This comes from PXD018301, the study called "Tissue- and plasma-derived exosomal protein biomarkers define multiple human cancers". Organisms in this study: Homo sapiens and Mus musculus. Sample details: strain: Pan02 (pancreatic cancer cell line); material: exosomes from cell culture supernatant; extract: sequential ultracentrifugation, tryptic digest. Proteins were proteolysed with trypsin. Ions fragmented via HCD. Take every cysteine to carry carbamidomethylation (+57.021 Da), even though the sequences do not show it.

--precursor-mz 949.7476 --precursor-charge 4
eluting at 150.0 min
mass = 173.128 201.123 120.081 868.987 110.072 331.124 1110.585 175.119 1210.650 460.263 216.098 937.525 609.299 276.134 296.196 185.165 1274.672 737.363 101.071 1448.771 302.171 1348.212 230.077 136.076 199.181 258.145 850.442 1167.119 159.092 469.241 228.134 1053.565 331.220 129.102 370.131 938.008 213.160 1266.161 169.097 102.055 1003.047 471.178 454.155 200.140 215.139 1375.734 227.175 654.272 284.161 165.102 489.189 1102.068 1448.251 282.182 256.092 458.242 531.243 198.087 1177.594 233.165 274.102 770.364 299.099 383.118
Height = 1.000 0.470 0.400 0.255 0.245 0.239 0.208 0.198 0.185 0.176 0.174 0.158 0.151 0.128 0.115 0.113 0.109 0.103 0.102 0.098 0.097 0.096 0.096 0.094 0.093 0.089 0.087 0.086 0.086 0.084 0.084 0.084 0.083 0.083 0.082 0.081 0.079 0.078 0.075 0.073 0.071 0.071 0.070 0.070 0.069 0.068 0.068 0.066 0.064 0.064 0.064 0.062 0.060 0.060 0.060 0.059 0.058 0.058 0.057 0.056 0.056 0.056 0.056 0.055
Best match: SITNDSAVLSLFQSINTMHPQLLELLNQLDERR
Confidence: secure, 99%
PTMs: none | Calculated mass: 3794.9625 Da | Intensity explained: 76% | Cleavages seen: 16 of 32 | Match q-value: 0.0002 | From protein: Hepatocyte growth factor-regulated tyrosine kinase substrate (Hgs, Q99LI8) | Protein's organism: Mus musculus | Measured neutral mass: 3794.961 Da | Order taken from the database: S1-I2, N4-D5, S6-L9, S10-L11, P20-D30
Peak assignments: 175.12 is y1, 331.22 is y2, 460.26 is y3, 868.99 is y14^2+, 937.53 is y15^2+, 1003.05 is y16^2+, 1053.57 is y17^2+, 1110.59 is y18^2+, 1167.12 is y19^2+, 1210.65 is y20^2+, 1274.67 is y21^2+, 1348.21 is y22^2+, 1448.25 is y24^2+, 201.12 is b2, 302.17 is b3, 531.24 is b5, 1102.07 is y18-17^2+, 1266.16 is y21-17^2+, 284.16 is b3-18, 770.36 is b8-18, 173.13 is a2, 185.17 is int. VL-28, 198.09 is int. TN-18, 199.18 is int. LL-28, 200.14 is int. IN-28, 213.16 is int. VL, 215.14 is int. IT, 216.10 is int. TN, 227.18 is int. LL, 228.13 is int. IN, 230.08 is int. ND, 256.09 is int. DSA-18, 258.15 is int. SAV, 274.10 is int. DSA, 276.13 is int. FQ, 331.12 is int. TND, 101.07 is immonium Q, 102.06 is immonium E, 110.07 is immonium H, 120.08 is immonium F